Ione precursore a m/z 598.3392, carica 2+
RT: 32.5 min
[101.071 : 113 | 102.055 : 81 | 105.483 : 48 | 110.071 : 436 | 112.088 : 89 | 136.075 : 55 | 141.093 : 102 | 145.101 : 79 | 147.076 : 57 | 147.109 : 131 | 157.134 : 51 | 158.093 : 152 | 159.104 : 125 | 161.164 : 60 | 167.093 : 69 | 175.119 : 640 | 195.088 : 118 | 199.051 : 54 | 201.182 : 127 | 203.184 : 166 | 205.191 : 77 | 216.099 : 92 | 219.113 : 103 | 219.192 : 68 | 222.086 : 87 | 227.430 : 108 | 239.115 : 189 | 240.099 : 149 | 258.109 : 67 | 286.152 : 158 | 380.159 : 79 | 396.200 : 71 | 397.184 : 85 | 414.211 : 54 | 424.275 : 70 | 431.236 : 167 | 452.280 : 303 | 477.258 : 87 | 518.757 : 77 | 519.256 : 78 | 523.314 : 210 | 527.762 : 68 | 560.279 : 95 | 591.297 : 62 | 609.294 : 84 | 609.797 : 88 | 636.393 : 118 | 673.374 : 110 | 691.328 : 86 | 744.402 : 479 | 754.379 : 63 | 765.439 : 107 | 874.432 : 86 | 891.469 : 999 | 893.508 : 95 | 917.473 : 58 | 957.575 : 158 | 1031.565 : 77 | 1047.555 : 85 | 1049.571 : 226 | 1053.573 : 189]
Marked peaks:
- immonium Q, 101.071
- immonium E, 102.055
- immonium R-NH3, 112.088
- y1-NH3, 158.093
- y1, 175.119
- y2-NH3, 286.152
- y3-NH3, 414.211
- y3, 431.236
- b1, 452.280
- b2, 523.314
- y4, 560.279
- b3, 636.393
- y5, 673.374
- y6, 744.402
- b4, 765.439
- b5, 893.508
Putative peptide: [+304.2054]-FALEQQR, 99%
Modified residues: an iTRAQ 8-plex tag on the N-terminus
Chemical formula: C46[13C]7H86N15[15N]O15
Calculated monoisotopic mass: 1194.6664 Da
Intensity explained: 35%
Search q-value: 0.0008
Precursor neutral mass: 1194.664 Da
Residues whose order the peaks leave open: none

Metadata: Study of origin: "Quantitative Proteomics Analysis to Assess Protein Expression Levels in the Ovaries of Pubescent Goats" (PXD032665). Sample organism: Capra hircus. Sample details: strain: Anhui white goat; material: ovary; itraq mix: prepubertal and pubertal ovaries. Proteolytic enzyme: trypsin. Instrument: Q Exactive HF.